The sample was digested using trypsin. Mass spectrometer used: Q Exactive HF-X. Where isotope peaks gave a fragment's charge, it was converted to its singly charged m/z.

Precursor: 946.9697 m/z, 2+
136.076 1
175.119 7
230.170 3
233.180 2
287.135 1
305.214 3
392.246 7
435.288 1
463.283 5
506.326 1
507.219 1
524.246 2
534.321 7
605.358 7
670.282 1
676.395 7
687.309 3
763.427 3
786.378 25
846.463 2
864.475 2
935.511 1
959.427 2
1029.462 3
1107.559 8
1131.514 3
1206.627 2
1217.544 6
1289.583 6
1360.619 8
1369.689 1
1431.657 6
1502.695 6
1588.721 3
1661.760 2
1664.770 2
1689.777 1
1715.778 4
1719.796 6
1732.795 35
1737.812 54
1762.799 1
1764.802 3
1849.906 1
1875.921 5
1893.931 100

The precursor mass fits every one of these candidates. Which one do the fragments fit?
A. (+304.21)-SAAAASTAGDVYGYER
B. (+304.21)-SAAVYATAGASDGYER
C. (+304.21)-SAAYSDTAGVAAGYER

A, i.e. (+304.21)-SAAAASTAGDVYGYER. Matching the b and y ions to the spectrum gives 17 for A, 6 for B and 6 for C.

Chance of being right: 99%
Fragment assignments: 175.119: y1 +R, 524.246: y4 +GYE, 687.309: y5 +Y, 786.378: y6 +V, 1029.462: y9 +AGD, 1217.544: y11 +ST, 392.246: b1 +(+304.21)-S, 463.283: b2 +A, 534.321: b3 +A, 605.358: b4 +A, 676.395: b5 +A, 763.427: b6 +S, 864.475: b7 +T, 935.511: b8 +A, 1107.559: b10 +GD, 1206.627: b11 +V, 1369.689: b12 +Y, 287.135: y2-NH3, 507.219: y4-NH3, 670.282: y5-NH3, 846.463: b7-H2O, 435.288: a2, 506.326: a3, 136.076: imm. Y, 305.214: intact tag